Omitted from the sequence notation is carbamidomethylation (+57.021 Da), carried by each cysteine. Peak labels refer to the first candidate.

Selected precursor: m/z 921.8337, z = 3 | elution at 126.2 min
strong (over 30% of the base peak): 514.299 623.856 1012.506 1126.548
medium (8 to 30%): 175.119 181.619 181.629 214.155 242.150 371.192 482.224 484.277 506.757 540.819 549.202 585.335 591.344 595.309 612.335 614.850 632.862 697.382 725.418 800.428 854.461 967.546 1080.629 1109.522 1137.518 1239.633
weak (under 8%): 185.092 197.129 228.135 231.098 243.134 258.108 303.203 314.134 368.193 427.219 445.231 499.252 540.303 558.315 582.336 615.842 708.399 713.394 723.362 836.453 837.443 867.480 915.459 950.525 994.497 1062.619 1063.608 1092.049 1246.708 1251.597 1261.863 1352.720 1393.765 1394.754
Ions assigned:
- y3, 303.203
- y5, 514.299
- y6, 585.335
- y7, 713.394
- y8, 800.428
- y9, 915.459
- y10, 1012.506
- y10++, 506.757
- y11, 1126.548
- y12, 1239.633
- y13, 1352.720
- b2, 242.150
- b3, 371.192
- b4, 499.252
- b5, 612.335
- b6, 725.418
- b7, 854.461
- b8, 967.546
- b9, 1080.629
- y10-H2O, 994.497
- y11-NH3, 1109.522
- b4-NH3, 482.224
- b5-NH3, 595.309
- b6-NH3, 708.399
- b7-H2O, 836.453
- b7-NH3, 837.443
- b8-NH3, 950.525
- b9-H2O, 1062.619
- b9-NH3, 1063.608
- b12-H2O, 1393.765
- a2, 214.155
- int LN, 228.135
- int TE, 231.098
- int IE, 243.134
- int EQ, 258.108
- int PNGV, 368.193
- int LTTE, 445.231
- int IEQL, 484.277
Match: QIEQLLELLTTEILNPDSQAPNGVK - confident, 99%
Molecular formula: C121H203N31O42
Precursor error: +3.3 ppm
Share of listed intensity explained: 68%
Residues whose order the peaks leave open: Q1-I2, T10-E12, P21-N22, G23-K25

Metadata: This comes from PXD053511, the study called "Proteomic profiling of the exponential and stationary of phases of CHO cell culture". Organism: Cricetulus griseus. The sample was digested using trypsin. MS2 spectra: HCD, acquired on Orbitrap Eclipse.